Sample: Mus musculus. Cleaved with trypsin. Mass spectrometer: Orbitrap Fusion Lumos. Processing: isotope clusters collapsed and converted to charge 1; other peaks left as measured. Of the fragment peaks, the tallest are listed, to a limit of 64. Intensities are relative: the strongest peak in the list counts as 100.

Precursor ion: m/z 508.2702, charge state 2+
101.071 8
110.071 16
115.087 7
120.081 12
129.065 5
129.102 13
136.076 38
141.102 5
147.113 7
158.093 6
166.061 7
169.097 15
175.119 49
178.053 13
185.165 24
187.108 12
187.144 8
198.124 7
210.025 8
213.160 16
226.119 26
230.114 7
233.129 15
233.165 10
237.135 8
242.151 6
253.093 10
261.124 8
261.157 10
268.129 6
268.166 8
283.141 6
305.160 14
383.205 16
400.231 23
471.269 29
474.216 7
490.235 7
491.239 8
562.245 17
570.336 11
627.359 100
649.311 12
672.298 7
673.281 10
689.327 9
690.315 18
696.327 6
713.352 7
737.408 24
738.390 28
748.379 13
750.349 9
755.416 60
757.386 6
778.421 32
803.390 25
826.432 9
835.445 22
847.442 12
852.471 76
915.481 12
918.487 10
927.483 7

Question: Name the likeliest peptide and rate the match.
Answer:
1. YPQGVAPQR (prob. 0.99)

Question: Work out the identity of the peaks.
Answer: 101.071 (immonium Q); 136.076 (immonium Y); 141.102 (internal AP-CO); 158.093 (y1-NH3+); 169.097 (internal AP); 175.119 (y1+); 198.124 (internal PQ-CO); 226.119 (internal PQ); 233.129 (a2+); 261.124 (b2+); 268.166 (internal VAP); 283.141 (internal PQG); 383.205 (y3-NH3+); 400.231 (y3+); 471.269 (y4+); 570.336 (y5+); 627.359 (y6+); 738.390 (y7-NH3+); 755.416 (y7+); 835.445 (y8-NH3+); 852.471 (y8+)